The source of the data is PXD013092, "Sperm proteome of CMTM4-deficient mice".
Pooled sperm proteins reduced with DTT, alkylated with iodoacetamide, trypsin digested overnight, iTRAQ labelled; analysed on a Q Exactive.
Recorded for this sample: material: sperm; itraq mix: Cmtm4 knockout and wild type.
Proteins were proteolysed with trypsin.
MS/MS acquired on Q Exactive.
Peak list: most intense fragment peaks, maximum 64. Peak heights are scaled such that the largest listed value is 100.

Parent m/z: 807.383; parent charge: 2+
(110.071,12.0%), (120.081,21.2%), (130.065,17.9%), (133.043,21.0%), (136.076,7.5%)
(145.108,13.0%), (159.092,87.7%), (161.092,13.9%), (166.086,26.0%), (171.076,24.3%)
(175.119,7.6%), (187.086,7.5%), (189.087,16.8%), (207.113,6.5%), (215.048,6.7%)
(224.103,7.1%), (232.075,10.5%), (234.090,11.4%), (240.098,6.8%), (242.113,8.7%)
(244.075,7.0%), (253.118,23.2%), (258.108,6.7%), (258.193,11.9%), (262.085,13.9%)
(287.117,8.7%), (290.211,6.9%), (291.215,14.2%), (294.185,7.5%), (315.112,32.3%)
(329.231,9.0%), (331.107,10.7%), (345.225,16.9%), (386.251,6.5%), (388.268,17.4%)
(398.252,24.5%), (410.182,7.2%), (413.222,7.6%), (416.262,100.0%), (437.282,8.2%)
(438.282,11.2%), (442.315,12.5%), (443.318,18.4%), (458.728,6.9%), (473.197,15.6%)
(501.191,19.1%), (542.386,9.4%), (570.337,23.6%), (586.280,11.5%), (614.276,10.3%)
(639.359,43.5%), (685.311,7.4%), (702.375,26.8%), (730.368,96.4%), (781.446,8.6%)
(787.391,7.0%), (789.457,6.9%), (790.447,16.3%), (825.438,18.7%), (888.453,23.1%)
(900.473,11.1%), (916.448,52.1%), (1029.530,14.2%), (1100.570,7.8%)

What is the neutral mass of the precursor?
1612.751 Da, where the mass equals 2 times (m/z − 1.00728).

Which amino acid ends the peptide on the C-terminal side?
It is phenylalanine (F).

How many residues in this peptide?
Its length is 13 residues.

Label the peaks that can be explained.
120.081 (imm(F)) | 133.043 (imm(C(cam))) | 145.108 (tag ion) | 159.092 (imm(W)) | 161.092 (internal TS-CO) | 166.086 (y1) | 171.076 (internal TS-H2O) | 189.087 (internal TS) | 232.075 (internal AC[Carbamidomethyl]) | 234.090 (internal C[Carbamidomethyl]T-CO) | 244.075 (internal C[Carbamidomethyl]T-H2O) | 253.118 (y2) | 258.193 (b1) | 262.085 (internal C[Carbamidomethyl]T) | 315.112 (internal PGC[Carbamidomethyl]) | 345.225 (b2) | 388.268 (a3) | 398.252 (b3-H2O) | 416.262 (b3) | 501.191 (internal PGC[Carbamidomethyl]W) | 570.337 (b5) | 614.276 (internal PGC[Carbamidomethyl]WL) | 685.311 (internal PGC[Carbamidomethyl]WLA) | 702.375 (a6) | 730.368 (b6) | 888.453 (a7) | 916.448 (b7) | 1029.530 (b8) | 1100.570 (b9)

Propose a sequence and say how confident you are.
[iTRAQ4plex]-LSAPGC[Carbamidomethyl]WLAC[Carbamidomethyl]TSF (almost certain, 99%)

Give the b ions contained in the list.
b1, b2, b3, b5, b6, b7, b8 and b9.

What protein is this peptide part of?
Proteolipid protein 2 (Plp2, Q9R1Q7), residues 7 to 19.

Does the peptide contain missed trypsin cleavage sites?
No, none.

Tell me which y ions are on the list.
y1 and y2.